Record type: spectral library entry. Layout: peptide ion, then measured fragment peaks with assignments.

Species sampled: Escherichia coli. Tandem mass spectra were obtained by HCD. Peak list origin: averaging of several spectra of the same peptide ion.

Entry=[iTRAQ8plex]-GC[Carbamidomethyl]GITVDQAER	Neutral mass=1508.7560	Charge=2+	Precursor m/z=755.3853
peak 101.072 9 = imm. Q
peak 102.056 6 = imm. E
peak 110.072 41
peak 133.953 5
peak 139.087 12
peak 141.094 11
peak 141.103 11
peak 143.101 18
peak 145.101 19
peak 145.111 12
peak 147.110 20
peak 149.117 13
peak 157.098 5
peak 158.093 15 = y1-NH3
peak 159.106 7
peak 161.112 8
peak 163.112 12
peak 165.119 12
peak 175.120 84 = y1
peak 188.111 3
peak 201.087 3 = int AE
peak 201.184 66
peak 203.185 22
peak 205.192 25
peak 219.195 41
peak 221.195 10
peak 223.202 11
peak 244.094 6 = int DQ
peak 269.126 7
peak 287.135 8 = y2-NH3
peak 305.211 17 = whole tag
peak 315.133 5 = int DQA
peak 358.174 5 = y3-NH3
peak 362.233 31 = b1
peak 375.200 7 = y3
peak 434.255 14
peak 436.252 6
peak 451.317 11
peak 485.251 10 = y4-H2O
peak 486.235 11 = y4-NH3
peak 494.270 11 = a2
peak 503.261 95 = y4
peak 522.266 11 = b2
peak 550.298 4
peak 579.286 16 = b3
peak 618.282 10 = y5
peak 664.374 13 = a4
peak 692.370 17 = b4
peak 717.357 7 = y6
peak 746.879 5 = precursor-NH3^2
peak 775.406 5 = b5-H2O
peak 793.416 12 = b5
peak 818.411 19 = y7
peak 892.492 5 = b6
peak 988.507 16 = y9
peak 1007.516 26 = b7
peak 1148.545 11 = y10
peak 1205.566 100
peak 1291.577 15
peak 1349.652 5
peak 1361.642 7
peak 1363.651 8
peak 1365.663 12
peak 1367.664 18
Estimated probability: 99%